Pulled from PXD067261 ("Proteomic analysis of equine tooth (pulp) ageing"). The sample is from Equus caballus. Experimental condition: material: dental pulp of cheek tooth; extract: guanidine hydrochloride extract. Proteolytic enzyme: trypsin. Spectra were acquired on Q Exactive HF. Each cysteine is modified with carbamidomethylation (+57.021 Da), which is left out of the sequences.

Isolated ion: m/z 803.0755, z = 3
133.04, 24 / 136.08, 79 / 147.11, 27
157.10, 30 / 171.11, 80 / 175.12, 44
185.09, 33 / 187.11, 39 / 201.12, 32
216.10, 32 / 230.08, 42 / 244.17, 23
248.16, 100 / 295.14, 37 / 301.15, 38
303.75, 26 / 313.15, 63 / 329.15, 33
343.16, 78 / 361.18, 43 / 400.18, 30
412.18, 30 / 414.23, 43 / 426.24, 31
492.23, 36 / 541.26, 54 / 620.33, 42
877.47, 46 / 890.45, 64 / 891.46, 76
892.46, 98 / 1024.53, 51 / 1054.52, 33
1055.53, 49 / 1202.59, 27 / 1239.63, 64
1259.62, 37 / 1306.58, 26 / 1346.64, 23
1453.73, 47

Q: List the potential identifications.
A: LGGDVSPSQIDVSQFGSLKEDTK
Est. probability: 99%

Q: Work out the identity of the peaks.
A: y2 248.16, b2 171.11, b4 343.16, y16++ 891.46, y11 1239.63, internal-PSQ 313.15, internal-PSQID 541.26, y9 1024.53, y13 1453.73, y8 877.47, y5 620.33, internal-GGD 230.08, internal-PSQ-H2O 295.14, y4 492.23, internal-GGDV 329.15, internal-PSQI 426.24, internal-SPSQ 400.18, y1 147.11